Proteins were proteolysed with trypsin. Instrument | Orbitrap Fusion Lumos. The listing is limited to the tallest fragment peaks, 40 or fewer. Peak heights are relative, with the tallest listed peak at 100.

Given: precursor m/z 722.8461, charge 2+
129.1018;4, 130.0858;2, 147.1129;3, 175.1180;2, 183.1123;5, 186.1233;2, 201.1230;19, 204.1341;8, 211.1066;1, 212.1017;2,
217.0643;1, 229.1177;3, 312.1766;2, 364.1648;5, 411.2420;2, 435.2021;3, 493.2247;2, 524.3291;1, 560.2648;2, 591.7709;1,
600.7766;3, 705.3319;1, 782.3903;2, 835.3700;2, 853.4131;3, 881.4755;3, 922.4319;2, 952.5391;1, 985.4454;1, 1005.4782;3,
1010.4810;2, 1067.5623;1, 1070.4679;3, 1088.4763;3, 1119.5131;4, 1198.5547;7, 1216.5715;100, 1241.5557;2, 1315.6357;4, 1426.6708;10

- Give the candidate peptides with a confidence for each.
  EVPNGLRDEAC[Carbamidomethyl]GK
Chance of being right: 0.99

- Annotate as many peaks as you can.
  y1-18 at 129.1018 | y1-17 at 130.0858 | y1 at 147.1129 | y2-18 at 186.1233 | a2 at 201.1230 | y2 at 204.1341 | b2-18 at 211.1066 | int(PN) at 212.1017 | b2 at 229.1177 | y3 at 364.1648 | y4 at 435.2021 | y10^2+ at 560.2648 | y7 at 835.3700 | y9 at 1005.4782 | b9 at 1010.4810 | y10 at 1119.5131 | y11-18 at 1198.5547 | y11 at 1216.5715 | b11 at 1241.5557 | y12 at 1315.6357